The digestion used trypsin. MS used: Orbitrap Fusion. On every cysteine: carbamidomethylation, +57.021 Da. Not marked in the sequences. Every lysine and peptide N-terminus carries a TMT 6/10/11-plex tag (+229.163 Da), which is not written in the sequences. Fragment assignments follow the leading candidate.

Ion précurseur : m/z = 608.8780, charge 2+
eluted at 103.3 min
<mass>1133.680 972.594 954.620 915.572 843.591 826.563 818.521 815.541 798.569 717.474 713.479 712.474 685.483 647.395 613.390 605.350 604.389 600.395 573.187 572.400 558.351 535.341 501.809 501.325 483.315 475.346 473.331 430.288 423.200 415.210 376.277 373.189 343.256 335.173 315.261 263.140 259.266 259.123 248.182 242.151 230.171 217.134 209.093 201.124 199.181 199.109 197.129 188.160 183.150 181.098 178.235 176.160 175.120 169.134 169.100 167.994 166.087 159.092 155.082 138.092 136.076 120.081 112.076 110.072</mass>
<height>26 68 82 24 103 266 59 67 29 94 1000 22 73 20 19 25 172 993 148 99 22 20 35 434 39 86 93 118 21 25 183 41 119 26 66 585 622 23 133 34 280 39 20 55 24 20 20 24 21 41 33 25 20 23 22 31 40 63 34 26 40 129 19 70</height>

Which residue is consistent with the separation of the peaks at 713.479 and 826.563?
Observed 113.084, residue mass 113.084, matched to leucine or isoleucine (L/I).

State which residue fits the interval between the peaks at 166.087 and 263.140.
Difference 97.053, in line with proline (P) (residue mass 97.053).

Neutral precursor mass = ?
With 1.00728 as the proton mass, (m/z − 1.00728) × 2 = 1215.741 Da.

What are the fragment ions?
  166.087 y1+ +F
  263.140 y2+ +P
  343.256 b1+ +I
  430.288 b2+ +S
  501.325 b3+ +A
  600.395 b4+ +V
  713.479 b5+ +L
  826.563 b6+ +L
  954.620 b7+ +Q
  373.189 y3-H2O+
  483.315 b3-H2O+
  315.261 a1+
  473.331 a3+
  572.400 a4+
  685.483 a5+
  798.569 a6+
  242.151 internal LQ
  120.081 F immonium
  230.171 intact tag

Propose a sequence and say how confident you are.
ISAVLLQPF (0.99)